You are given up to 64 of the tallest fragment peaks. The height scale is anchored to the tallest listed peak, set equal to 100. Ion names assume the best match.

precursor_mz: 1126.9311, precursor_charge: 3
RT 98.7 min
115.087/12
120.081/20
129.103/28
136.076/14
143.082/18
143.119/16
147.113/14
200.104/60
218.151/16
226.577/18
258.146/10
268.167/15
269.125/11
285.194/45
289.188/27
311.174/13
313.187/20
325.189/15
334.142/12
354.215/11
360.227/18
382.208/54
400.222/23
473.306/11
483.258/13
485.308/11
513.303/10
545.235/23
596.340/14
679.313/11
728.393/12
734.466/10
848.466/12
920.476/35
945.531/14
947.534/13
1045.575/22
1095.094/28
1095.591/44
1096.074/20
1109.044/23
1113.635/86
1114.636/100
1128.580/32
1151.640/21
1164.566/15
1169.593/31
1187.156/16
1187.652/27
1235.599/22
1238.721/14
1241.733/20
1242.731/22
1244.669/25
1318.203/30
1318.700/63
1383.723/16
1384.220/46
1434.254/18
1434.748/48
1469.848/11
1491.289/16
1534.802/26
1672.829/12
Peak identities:
1114.636,y11 13C
1113.635,y11
200.104,b3
382.208,b5-H2O
285.194,a4
129.103,y1-H2O
289.188,y3
400.222,b5
1242.731,y12 13C
120.081,immonium F
1241.733,y12
313.187,b4
143.082,b2
360.227,y4
218.151,y2
147.113,y1
596.340,b7-H2O
945.531,y9
115.087,a2
334.142,int FDA
473.306,y5
485.308,a6
258.146,int GLS
513.303,b6
Suggested sequence: AAGLSLTMFDAIVSADAFENLKPAPDIFLAAAK, probability 90%
Molecular formula: C155H244N36O46S; Theoretical neutral mass: 3377.7581 Da; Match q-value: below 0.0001; Measured neutral mass: 3377.771 Da; Order not shown by the fragments: T7-L21, P23-A24, P25-F28

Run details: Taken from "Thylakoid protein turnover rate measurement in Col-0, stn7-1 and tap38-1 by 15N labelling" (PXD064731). organism=Arabidopsis thaliana. Sample conditions: strain: Col-0; genotype: wild type; treatment: 15N metabolic labelling. The protease here was trypsin. How were the spectra acquired? On Orbitrap Exploris 240, using HCD.